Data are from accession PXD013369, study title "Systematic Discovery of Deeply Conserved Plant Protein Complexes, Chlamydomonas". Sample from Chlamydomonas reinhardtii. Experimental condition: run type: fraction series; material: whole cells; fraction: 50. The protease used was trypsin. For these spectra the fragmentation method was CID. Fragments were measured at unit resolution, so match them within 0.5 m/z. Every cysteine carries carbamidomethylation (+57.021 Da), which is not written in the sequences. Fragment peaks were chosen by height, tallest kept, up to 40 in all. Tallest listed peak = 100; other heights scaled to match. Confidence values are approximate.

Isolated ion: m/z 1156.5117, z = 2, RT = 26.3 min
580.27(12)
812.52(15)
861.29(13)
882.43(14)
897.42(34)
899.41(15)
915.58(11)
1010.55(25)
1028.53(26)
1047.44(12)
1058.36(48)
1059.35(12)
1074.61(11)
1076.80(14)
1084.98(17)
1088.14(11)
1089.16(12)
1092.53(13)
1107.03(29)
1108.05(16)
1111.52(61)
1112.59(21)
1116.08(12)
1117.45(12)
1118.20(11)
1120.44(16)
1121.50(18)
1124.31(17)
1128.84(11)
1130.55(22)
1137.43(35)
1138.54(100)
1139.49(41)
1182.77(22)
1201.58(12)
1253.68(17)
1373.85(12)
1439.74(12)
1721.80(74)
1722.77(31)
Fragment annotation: 580.27 (y6), 1111.52 (y11), 1182.77 (y12 +A), 1253.68 (y13 +A), 1439.74 (y15 +GE), 1721.80 (y18 +PAN), 897.42 (y19^2 +A), 1130.55 (b12), 1201.58 (b13 +A), 1112.59 (y11 13C), 1722.77 (y18 13C)
Suggested sequence: M(ox)DDAAAPANGEAAPM(ox)DATPAPAPK
Confidence: fairly high
Formula: C95H150N26O37S2; Precursor error: -0.4 ppm; Explained intensity: 35%; Cleavages seen: 7 of 23; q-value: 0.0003; Organism: Chlamydomonas reinhardtii; Observed mass: 2311.009 Da; Order not shown by the fragments: M1-A5, P7-N9, G10-E11, P14-T18, P19-K24